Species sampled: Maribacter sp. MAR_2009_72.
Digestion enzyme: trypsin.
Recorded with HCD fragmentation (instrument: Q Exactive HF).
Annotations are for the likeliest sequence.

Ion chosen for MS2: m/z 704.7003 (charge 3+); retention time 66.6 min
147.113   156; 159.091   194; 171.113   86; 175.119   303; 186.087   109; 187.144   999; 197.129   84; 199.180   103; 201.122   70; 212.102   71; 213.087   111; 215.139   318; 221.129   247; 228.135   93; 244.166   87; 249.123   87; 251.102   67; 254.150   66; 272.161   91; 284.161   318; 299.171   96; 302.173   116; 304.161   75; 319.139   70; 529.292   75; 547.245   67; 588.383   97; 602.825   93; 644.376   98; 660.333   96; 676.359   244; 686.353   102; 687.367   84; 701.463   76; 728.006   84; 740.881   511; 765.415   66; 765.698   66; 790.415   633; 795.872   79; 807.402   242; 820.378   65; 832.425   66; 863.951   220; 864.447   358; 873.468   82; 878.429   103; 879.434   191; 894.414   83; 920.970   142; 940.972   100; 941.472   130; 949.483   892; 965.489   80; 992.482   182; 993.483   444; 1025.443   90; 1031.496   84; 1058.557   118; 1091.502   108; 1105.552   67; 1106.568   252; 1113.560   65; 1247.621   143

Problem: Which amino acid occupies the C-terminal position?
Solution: Residue: arginine (R).

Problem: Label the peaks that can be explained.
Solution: a2 at 187.144; y17^2+ at 949.483; y14^2+ at 790.415; y13^2+ at 740.881; y15^2+ M+1 at 864.447; b2 at 215.139; int PVS at 284.161; y1 at 175.119; y12^2+ at 676.359; y15^2+ at 863.951; y16^2+ at 920.970; y17-NH3^2+ M+1 at 941.472; y17-NH3^2+ at 940.972; y6 at 644.376; y11^2+ at 602.825; b3 at 272.161; a3 at 244.166; int LG at 171.113; b2-H2O at 197.129; y10^2+ at 529.292; int GNF at 319.139; b3-H2O at 254.150

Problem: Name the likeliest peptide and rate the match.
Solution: TLGNFVEFFGAERPVSVSR
Confidence: very high
Likely interfering peptide: STLLNAFLNEER [z=2] - b3 at 302.173; y2 at 304.161; y4 at 547.245; y5 at 660.333; y6 at 807.402; y8 at 992.482